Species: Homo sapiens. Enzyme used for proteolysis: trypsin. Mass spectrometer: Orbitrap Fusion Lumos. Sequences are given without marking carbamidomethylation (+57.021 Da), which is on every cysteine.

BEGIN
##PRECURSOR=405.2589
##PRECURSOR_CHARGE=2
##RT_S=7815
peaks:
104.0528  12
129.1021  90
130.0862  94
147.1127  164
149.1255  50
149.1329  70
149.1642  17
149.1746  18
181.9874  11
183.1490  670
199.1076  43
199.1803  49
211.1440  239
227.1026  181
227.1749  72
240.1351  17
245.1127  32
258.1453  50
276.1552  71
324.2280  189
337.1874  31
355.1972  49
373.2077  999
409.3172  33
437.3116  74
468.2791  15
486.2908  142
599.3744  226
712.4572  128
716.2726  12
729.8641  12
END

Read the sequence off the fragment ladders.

With a charge of 2+, the precursor at m/z 405.2589 amounts to 808.503 Da as a neutral molecule.

For the y series, read from the C-terminus and start from water plus a proton (19.018):
y1 147.1127: +128.0949 = K
y2 276.1552: +129.0425 = E
y3 373.2077: +97.0525 = P
y4 486.2908: +113.0831 = L/I
y5 599.3744: +113.0836 = L/I
y6 712.4572: +113.0828 = L/I
Delta mass, final y ion to intact peptide (MH+): 97.05 = P

With a proton (1.007) as the starting point, the b ladder from the N-terminus reads:
b2 211.1440: +210.1367 = maybe L/I + P; order not shown
b3 324.2280: +113.0840 = L/I
b4 437.3116: +113.0836 = L/I
MH+ less water exceeds the last b ion by 354.19, corresponding to a gap of unknown composition

PILLPEK is the matched peptide, and its calculated mass is 808.506 Da. The ladders do not distinguish L from I.

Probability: 0.99
Explained peaks:
ion	m/z
y1-H2O	129.10
y1-NH3	130.09
y1	147.11
a2	183.15
internal PE-CO	199.11
internal IL-CO	199.18
b2	211.14
internal PE	227.10
internal IL	227.17
y2-H2O	258.15
y2	276.16
b3	324.23
y3-H2O	355.20
y3	373.21
a4	409.32
b4	437.31
y4-H2O	468.28
y4	486.29
y5	599.37
y6	712.46